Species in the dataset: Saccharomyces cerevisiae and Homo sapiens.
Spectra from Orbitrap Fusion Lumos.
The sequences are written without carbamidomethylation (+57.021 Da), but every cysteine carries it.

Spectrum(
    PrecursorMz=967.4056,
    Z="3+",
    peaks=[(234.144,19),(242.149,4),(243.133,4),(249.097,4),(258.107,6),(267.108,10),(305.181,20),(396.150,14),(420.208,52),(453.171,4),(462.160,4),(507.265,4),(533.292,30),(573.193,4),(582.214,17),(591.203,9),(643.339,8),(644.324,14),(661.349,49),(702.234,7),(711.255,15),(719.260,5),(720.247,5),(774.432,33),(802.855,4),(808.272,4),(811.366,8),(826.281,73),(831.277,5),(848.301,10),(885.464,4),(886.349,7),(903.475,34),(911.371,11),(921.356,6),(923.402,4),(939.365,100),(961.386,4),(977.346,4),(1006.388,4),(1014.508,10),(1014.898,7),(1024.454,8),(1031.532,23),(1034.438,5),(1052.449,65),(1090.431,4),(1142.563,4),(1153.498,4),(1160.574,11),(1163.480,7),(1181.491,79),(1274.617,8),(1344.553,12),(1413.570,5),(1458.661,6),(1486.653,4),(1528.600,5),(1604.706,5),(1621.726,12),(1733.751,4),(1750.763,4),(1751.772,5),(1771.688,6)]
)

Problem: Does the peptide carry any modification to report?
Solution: Yes: acetylation on the N-terminus and phosphorylation on S12.

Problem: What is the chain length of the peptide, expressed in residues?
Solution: The peptide has 24 residues.

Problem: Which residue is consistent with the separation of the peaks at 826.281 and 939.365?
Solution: The gap amounts to 113.084; the matching residue is leucine or isoleucine (L/I) at residue mass 113.084.

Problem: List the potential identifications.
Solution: (ac)-SHEGEEDLLEYS(ph)DNEQEIQIDASK (near certain, 99%)

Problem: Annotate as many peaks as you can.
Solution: y2 234.144 | int IQ 242.149 | int LE 243.133 | b2-H2O 249.097 | int EQ 258.107 | b2 267.108 | y3 305.181 | b3 396.150 | y4 420.208 | b4 453.171 | y9-H2O++ 507.265 | y5 533.292 | int LEYS(ph) 573.193 | b5 582.214 | y6-H2O 643.339 | y6-NH3 644.324 | y6 661.349 | b6 711.255 | y7 774.432 | b7-H2O 808.272 | y14-H3PO4++ 811.366 | b7 826.281 | y8-H2O 885.464 | b15-H3PO4++ 886.349 | y8 903.475 | a8 911.371 | b8-H2O 921.356 | b8 939.365 | y9-NH3 1014.508 | b17-H3PO4++ 1014.898 | a9 1024.454 | y9 1031.532 | b9-H2O 1034.438 | b9 1052.449 | y10-H2O 1142.563 | a10 1153.498 | y10 1160.574 | b10-H2O 1163.480 | b10 1181.491 | y11 1274.617 | b11 1344.553 | b12-H3PO4 1413.570 | y13-H3PO4 1458.661 | b13-H3PO4 1528.600 | y14-H3PO4 1621.726 | y15-H3PO4 1750.763 | y15-H3PO4 13C 1751.772 | b15-H3PO4 1771.688

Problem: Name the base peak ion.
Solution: m/z 939.365 is assigned as b8, that is, the first 8 residues (SHEGEEDL), charge 1+.

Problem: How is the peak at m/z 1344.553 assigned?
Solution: The peak at m/z 1344.553 is b11: the first 11 residues (SHEGEEDLLEY), charge 1+.

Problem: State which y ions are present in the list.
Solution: y2, y3, y4, y5, y6, y7, y8, y9, y10 and y11.

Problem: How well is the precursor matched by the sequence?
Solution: Using the theoretical m/z of 967.4046, one obtains an error of +1.0 ppm.